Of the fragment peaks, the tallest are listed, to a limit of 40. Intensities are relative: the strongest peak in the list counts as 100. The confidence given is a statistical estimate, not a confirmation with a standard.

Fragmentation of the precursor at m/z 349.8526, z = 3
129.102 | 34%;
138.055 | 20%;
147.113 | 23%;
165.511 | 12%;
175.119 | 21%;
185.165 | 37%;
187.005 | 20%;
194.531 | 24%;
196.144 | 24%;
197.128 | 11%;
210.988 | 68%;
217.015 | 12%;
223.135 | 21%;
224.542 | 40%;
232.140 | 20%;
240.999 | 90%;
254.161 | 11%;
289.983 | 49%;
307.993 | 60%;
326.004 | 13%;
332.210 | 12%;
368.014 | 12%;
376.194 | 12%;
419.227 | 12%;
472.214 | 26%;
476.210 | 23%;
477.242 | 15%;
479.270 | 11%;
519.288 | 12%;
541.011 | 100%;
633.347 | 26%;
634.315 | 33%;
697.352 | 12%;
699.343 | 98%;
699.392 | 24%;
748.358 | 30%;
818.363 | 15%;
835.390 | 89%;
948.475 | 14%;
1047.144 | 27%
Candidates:
1) VISNDESKR (99%)
Molecular formula: C42H74N14O17
Monoisotopic mass: 1046.5356 Da
Intensity explained: 21%
Cleavages seen: 6 of 8
Neutral mass: 1046.536 Da
Order taken from the database: E6-K8
Peaks accounted for: y1 at 175.119, a2 at 185.165, y4 at 519.288, y5 at 634.315, y6 at 748.358, y7-NH3 at 818.363, y7 at 835.390, y8 at 948.475

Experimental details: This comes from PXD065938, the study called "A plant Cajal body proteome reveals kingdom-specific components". The specimen is from Nicotiana benthamiana. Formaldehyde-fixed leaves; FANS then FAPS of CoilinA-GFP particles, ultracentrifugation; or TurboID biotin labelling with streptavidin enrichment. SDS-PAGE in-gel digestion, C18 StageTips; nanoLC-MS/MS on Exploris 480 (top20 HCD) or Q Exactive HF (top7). Recorded for this sample: material: leaf nuclear fractions and isolated Cajal bodies; extract: fluorescence-activated sorted nuclei and particles, crosslink reversed; method: label-free, Orbitrap Exploris 480, top20 HCD; pooled peak list. Enzyme used for proteolysis: trypsin. Where isotope peaks gave a fragment's charge, it was converted to its singly charged m/z.